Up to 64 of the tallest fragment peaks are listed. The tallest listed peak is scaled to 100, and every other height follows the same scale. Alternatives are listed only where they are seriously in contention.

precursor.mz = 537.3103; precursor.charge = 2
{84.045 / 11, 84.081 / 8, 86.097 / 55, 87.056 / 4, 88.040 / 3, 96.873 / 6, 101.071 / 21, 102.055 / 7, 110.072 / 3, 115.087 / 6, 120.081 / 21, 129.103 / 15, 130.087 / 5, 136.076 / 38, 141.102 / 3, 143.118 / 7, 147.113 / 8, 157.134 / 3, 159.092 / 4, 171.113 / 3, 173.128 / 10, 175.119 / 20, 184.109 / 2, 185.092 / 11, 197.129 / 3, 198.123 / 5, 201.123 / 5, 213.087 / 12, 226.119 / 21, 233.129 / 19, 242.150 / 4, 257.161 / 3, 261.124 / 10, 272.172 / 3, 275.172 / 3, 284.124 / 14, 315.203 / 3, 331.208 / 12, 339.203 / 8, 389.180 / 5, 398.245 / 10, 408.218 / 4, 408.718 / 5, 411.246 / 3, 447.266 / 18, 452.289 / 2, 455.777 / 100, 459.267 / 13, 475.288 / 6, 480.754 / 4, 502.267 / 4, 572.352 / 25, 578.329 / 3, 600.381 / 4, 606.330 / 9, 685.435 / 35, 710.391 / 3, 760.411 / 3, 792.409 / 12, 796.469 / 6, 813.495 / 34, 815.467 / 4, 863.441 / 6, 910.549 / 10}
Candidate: YPQLLQGVR (prob. 99%)
Calculated monoisotopic mass: 1072.6029 Da
Share of listed intensity explained: 66%
Bond coverage: 7 of 8
Peak assignments:
{84.045 / 11 [imm(Q-NH3)], 84.081 / 8 [?], 86.097 / 55 [imm(L/I)], 87.056 / 4 [?], 88.040 / 3 [?], 96.873 / 6 [?], 101.071 / 21 [imm(Q)], 102.055 / 7 [?], 110.072 / 3 [?], 115.087 / 6 [?], 120.081 / 21 [?], 129.103 / 15 [?], 130.087 / 5 [?], 136.076 / 38 [imm(Y)], 141.102 / 3 [?], 143.118 / 7 [?], 147.113 / 8 [?], 157.134 / 3 [?], 159.092 / 4 [?], 171.113 / 3 [?], 173.128 / 10 [?], 175.119 / 20 [y1], 184.109 / 2 [?], 185.092 / 11 [?], 197.129 / 3 [?], 198.123 / 5 [int PQ-CO], 201.123 / 5 [?], 213.087 / 12 [?], 226.119 / 21 [int PQ], 233.129 / 19 [a2], 242.150 / 4 [int QL], 257.161 / 3 [y2-NH3], 261.124 / 10 [b2], 272.172 / 3 [?], 275.172 / 3 [?], 284.124 / 14 [?], 315.203 / 3 [?], 331.208 / 12 [y3], 339.203 / 8 [int PQL], 389.180 / 5 [b3], 398.245 / 10 [?], 408.218 / 4 [?], 408.718 / 5 [?], 411.246 / 3 [?], 447.266 / 18 [y8-NH3^2+], 452.289 / 2 [int PQLL], 455.777 / 100 [y8^2+], 459.267 / 13 [y4], 475.288 / 6 [?], 480.754 / 4 [?], 502.267 / 4 [b4], 572.352 / 25 [y5], 578.329 / 3 [?], 600.381 / 4 [?], 606.330 / 9 [?], 685.435 / 35 [y6], 710.391 / 3 [?], 760.411 / 3 [?], 792.409 / 12 [?], 796.469 / 6 [y7-NH3], 813.495 / 34 [y7], 815.467 / 4 [?], 863.441 / 6 [?], 910.549 / 10 [y8]}

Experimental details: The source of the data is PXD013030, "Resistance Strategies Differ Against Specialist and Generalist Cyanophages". Recorded for this sample: organism: Synechococcus; treatment: cyanophage infection. Digestion protease: trypsin. For these measurements the instrument was Q Exactive and fragmentation was done by HCD.